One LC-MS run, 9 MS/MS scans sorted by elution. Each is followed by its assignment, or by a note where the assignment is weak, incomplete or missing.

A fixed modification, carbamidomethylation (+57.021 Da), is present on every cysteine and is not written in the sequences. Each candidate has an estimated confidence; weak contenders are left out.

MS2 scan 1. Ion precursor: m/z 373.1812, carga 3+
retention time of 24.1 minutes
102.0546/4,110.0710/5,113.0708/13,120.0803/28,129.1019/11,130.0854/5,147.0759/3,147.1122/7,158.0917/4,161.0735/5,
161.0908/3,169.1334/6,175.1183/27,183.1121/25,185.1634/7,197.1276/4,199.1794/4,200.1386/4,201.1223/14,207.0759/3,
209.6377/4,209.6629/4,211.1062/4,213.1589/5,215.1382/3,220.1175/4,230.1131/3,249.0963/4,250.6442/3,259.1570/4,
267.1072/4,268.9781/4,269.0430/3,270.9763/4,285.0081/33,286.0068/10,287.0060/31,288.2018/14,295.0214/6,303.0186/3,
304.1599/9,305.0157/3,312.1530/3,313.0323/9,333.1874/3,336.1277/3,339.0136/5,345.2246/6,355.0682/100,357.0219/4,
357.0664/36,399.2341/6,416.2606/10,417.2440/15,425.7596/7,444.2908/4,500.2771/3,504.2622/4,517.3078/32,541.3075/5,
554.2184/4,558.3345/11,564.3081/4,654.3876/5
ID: EHSEAFIER 99%
Modifications: none
Monoisotopic mass: 1116.5200 Da
Matched intensity: 19%
Cleavages seen: 5 of 8
Neutral mass: 1116.522 Da
Assignments: y(1) +R 175.1183, y(2) +E 304.1599, y(3) +I 417.2440, y(4) +F 564.3081, b(2) +EH 267.1072, b(5) +SEA 554.2184, y(1)-NH3 158.0917, y(3)-H2O 399.2341, b(2)-H2O 249.0963, b(3)-H2O 336.1277, a(1) 102.0546, imm(H) 110.0710, imm(F) 120.0803

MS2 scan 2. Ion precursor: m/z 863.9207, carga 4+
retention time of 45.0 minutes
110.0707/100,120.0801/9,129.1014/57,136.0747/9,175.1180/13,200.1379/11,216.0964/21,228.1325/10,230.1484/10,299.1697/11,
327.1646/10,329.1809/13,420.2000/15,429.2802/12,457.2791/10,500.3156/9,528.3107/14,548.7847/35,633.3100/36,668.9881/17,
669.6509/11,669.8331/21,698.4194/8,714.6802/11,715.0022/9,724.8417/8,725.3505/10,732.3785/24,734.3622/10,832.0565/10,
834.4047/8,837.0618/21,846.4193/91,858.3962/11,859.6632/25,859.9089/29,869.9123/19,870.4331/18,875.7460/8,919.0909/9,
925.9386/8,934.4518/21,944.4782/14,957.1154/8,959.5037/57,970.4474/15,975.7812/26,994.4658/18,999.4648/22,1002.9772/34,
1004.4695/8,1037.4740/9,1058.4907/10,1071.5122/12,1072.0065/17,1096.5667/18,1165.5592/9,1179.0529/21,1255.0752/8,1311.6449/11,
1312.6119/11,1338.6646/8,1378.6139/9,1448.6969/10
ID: unassigned
Neutral mass: 3451.654 Da

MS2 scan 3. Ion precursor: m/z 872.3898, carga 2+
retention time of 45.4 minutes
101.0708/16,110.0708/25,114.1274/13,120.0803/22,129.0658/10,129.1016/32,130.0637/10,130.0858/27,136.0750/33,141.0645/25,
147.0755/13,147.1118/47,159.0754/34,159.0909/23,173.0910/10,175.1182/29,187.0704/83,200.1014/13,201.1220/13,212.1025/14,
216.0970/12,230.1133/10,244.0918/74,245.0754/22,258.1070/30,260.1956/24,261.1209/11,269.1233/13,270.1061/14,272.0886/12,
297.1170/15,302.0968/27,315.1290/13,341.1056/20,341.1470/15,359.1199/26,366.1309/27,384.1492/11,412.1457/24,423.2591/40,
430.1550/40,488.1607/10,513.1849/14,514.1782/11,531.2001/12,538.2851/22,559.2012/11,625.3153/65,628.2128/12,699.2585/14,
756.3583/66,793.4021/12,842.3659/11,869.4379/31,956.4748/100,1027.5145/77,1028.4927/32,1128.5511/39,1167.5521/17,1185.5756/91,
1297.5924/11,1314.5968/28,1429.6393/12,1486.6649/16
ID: ADAGDEGTASLMSDYIK 99%
Modifications: none
Monoisotopic mass: 1742.7669 Da
Matched intensity: 75%
Cleavages seen: 15 of 16
Neutral mass: 1742.765 Da
Assignments: y(1) +K 147.1118, y(2) +I 260.1956, y(3) +Y 423.2591, y(4) +D 538.2851, y(5) +S 625.3153, y(6) +M 756.3583, y(7) +L 869.4379, y(8) +S 956.4748, y(9) +A 1027.5145, y(10) +T 1128.5511, y(11) +G 1185.5756, y(13) +DE 1429.6393, y(14) +G 1486.6649, b(2) +AD 187.0704, b(3) +A 258.1070, b(4) +G 315.1290, b(5) +D 430.1550, b(6) +E 559.2012, y(1)-H2O 129.1016, y(1)-NH3 130.0858, y(11)-H2O 1167.5521, y(12)-NH3 1297.5924, b(4)-H2O 297.1170, b(5)-H2O 412.1457, b(8)-H2O 699.2585, a(2) 159.0754, a(3) 230.1133, a(6) 531.2001, int(AG-CO) 101.0708, int(AG) 129.0658, int(TA) 173.0910, int(SL) 201.1220, int(DAG) 244.0918, int(DE) 245.0754, int(GDE) 302.0968, int(DAGD) 359.1199, int(SDY) 366.1309, imm(Y) 136.0750

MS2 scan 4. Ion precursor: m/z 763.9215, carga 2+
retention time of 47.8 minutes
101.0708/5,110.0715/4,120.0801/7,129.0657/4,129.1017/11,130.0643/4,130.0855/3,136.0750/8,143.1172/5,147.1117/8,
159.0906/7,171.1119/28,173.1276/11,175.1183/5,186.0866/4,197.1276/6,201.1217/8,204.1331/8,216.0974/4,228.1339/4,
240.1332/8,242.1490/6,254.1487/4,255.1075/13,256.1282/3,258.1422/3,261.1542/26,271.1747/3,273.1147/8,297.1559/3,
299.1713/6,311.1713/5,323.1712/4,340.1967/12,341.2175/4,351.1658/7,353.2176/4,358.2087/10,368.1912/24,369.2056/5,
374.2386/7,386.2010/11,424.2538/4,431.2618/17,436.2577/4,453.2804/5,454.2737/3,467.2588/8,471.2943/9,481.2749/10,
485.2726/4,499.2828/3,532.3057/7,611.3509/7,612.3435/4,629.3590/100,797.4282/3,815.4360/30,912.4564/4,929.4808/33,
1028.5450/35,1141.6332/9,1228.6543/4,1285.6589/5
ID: IGAGSLVNWPTGLGGK 75%
Neutral mass: 1525.828 Da
Assignments: y(1) +K 147.1117, y(2) +G 204.1331, y(3) +G 261.1542, y(4) +L 374.2386, y(5) +G 431.2618, y(6) +T 532.3057, y(7) +P 629.3590, y(8) +W 815.4360, y(9) +N 929.4808, y(10) +V 1028.5450, y(11) +L 1141.6332, y(12) +S 1228.6543, b(2) +IG 171.1119, b(3) +A 242.1490, b(4) +G 299.1713, b(5) +S 386.2010, b(6) +L 499.2828, y(1)-H2O 129.1017, y(1)-NH3 130.0855, y(7)-H2O 611.3509, y(8)-H2O 797.4282, y(9)-NH3 912.4564, b(5)-H2O 368.1912, b(6)-H2O 481.2749, a(2) 143.1172, a(4) 271.1747, a(5) 358.2087, int(GA-CO) 101.0708, int(GA) 129.0657, int(SL-CO) 173.1276, int(GAG) 186.0866, int(SL) 201.1217, int(AGS) 216.0974, int(GLG) 228.1339, int(GSL-H2O) 240.1332, int(PTG) 256.1282, int(GSL) 258.1422, imm(W) 159.0906

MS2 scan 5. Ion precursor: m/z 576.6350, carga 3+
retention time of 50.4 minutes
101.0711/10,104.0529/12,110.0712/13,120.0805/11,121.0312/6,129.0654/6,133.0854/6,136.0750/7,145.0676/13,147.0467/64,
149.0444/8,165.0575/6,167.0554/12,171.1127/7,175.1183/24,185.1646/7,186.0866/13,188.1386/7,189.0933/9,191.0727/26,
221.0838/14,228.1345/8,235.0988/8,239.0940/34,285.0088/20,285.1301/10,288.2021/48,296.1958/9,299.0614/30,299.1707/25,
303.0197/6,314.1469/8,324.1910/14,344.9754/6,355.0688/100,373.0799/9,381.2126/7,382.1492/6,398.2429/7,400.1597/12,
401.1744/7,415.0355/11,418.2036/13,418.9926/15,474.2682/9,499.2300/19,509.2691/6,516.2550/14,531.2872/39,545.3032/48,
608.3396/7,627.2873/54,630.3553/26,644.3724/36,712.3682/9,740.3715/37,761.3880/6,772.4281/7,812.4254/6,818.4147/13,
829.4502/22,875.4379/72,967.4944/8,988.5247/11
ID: not identified
Neutral mass: 1726.883 Da

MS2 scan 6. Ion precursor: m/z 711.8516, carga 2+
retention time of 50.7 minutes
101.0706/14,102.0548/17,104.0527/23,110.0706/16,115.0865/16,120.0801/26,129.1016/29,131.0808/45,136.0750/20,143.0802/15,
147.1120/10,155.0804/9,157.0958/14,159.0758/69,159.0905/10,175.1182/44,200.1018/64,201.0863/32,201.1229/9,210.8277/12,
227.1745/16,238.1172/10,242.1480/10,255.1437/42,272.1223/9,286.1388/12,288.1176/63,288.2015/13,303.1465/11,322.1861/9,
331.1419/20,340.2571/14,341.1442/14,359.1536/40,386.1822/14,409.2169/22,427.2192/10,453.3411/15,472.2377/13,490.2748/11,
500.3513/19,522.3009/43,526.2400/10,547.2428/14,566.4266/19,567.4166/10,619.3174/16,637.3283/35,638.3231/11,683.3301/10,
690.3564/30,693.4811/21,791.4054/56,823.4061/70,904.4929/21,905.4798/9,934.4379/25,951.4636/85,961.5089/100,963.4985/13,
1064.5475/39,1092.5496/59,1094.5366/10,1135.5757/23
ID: no peptide assigned
Neutral mass: 1421.689 Da

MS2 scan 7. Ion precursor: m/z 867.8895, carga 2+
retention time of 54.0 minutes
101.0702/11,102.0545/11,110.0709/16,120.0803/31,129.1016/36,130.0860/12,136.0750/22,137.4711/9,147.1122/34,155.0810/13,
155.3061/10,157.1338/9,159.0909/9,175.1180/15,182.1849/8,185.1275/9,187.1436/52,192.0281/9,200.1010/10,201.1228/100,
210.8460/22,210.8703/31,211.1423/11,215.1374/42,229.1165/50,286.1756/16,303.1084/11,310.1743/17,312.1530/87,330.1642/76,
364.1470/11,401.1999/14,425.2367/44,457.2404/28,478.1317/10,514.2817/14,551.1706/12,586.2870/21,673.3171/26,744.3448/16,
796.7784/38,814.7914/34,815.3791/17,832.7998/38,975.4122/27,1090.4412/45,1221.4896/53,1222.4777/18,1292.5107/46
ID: none found
Neutral mass: 1733.764 Da

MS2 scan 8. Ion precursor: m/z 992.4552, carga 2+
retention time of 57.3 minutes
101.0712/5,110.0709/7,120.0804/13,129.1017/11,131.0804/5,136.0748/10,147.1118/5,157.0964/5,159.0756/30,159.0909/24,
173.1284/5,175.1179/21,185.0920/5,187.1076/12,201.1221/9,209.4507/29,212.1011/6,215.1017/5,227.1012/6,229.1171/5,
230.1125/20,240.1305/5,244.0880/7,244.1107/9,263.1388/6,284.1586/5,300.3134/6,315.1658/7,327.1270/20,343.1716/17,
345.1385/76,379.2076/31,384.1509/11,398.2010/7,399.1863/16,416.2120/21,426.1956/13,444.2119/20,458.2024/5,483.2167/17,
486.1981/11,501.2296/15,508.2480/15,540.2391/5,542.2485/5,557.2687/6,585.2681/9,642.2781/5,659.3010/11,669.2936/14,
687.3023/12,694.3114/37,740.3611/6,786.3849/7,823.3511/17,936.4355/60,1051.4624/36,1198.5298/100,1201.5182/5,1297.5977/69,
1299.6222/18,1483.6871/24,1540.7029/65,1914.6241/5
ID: TGADVGWVFD(me)VEGEEGFR 25%; TGADVGWVFDVE(me)GEEGFR 25%
Neutral mass: 1982.896 Da
Assignments for the first candidate: y(1) +R 175.1179, y(3) +GF 379.2076, y(4) +E 508.2480, y(6) +GE 694.3114, y(7) +E 823.3511, y(9) +D(me)V 1051.4624, y(10) +F 1198.5298, y(11) +V 1297.5977, y(12) +W 1483.6871, y(13) +G 1540.7029, b(2) +TG 159.0756, b(3) +A 230.1125, b(4) +D 345.1385, b(6) +VG 501.2296, b(7) +W 687.3023, b(3)-H2O 212.1011, b(4)-H2O 327.1270, b(5)-H2O 426.1956, b(6)-H2O 483.2167, b(7)-H2O 669.2936, a(2) 131.0804, int(VG-CO) 129.1017, int(VG) 157.0964, int(DV-CO) 187.1076, int(D(me)V-CO) 201.1221, int(DV) 215.1017, int(D(me)V) 229.1171, int(VGW) 343.1716, int(DVGW) 458.2024, imm(F) 120.0804, imm(W) 159.0909

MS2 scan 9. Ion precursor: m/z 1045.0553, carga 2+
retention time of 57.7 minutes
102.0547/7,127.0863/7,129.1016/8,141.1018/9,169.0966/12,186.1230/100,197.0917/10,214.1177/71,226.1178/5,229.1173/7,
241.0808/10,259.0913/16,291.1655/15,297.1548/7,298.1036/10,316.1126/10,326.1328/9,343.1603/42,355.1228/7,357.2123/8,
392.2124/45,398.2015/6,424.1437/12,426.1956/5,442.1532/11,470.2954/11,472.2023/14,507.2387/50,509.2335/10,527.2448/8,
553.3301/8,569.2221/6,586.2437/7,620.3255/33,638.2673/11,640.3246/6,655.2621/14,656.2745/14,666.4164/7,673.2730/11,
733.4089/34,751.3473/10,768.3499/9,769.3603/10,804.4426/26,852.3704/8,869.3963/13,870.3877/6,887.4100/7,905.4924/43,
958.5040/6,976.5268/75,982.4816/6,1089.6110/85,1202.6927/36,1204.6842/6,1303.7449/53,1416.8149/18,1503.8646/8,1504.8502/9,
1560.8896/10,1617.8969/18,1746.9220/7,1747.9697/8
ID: none found
Neutral mass: 2088.096 Da

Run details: Digestion was done with trypsin. Analysis was carried out on Q Exactive HF-X.